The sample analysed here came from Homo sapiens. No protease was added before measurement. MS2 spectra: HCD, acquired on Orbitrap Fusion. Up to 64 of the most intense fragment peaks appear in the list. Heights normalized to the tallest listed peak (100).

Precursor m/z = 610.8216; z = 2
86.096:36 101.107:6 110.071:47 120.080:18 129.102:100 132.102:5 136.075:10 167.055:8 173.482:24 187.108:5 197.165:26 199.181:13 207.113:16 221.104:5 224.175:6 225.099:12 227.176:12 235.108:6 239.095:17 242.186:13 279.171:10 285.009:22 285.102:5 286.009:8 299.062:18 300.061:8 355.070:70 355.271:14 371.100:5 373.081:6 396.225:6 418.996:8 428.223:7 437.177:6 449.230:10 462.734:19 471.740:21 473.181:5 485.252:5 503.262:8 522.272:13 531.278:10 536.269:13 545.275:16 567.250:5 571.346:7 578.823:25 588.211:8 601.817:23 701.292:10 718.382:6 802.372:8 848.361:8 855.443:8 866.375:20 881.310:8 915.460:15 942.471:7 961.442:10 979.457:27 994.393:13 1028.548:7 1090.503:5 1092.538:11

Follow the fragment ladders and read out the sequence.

A precursor at m/z 610.8216 with charge 2+ means a neutral mass of 1219.629 Da.

y ladder, starting at 19.018 for water plus a proton, read from the C-terminus:
y1 132.102: +113.084 = L/I
y2 279.171: +147.069 = F
y4 503.262: +224.091 = a gap, perhaps H + S
y(n) 866.375: +363.113 = an open gap
y(n) 979.457: +113.082 = L/I
y(n) 1092.538: +113.081 = L/I
Subtracting the last y ion from MH+: 128.10 = K

Start at 1.007 (a proton) and follow the b series from the N-terminus:
b2 242.186: +241.179 = a gap, perhaps K + L/I
b3 355.271: +113.085 = L/I
b5 571.346: +216.075 = a gap, perhaps C + L/I, or D + T, or E + S
b6 718.382: +147.036 = M(+15.99)
b7 855.443: +137.061 = H
b8 942.471: +87.028 = S
From the end of the b ladder to the whole peptide (MH+, less water): 260.15 = a gap, perhaps F + L/I

Partial sequence: KLL<gap 216.075>M(ox)HSFL. I and L are not distinguished.

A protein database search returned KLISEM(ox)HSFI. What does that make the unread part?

Gap 216.075 -> SE (216.075)
Its calculated mass is 1219.627 Da, and the precursor gives 1219.629.

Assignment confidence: high, 99%
Ions assigned: {"immonium H": 110.07, "immonium L/I": 86.10, "y_8": 979.46, "parent-64(2+)": 578.82, "parent-18(2+)": 601.82, "b_8(2+)": 471.74, "y_7": 866.38, "b_8-18(2+)": 462.73, "immonium F": 120.08, "b_9(2+)": 545.28, "y_8-64": 915.46, "b_3": 355.27, "b_9-18(2+)": 536.27, "b_2": 242.19, "y_9": 1092.54, "y_8-18": 961.44, "y_2": 279.17, "y_7-18": 848.36, "y_7-64": 802.37, "b_7": 855.44, "y_4": 503.26, "b_5": 571.35, "y_9-64": 1028.55, "b_7(2+)": 428.22, "b_8": 942.47, "a_1": 101.11, "b_6": 718.38, "b_2-18": 224.18, "y_1": 132.10, "y_4-18": 485.25}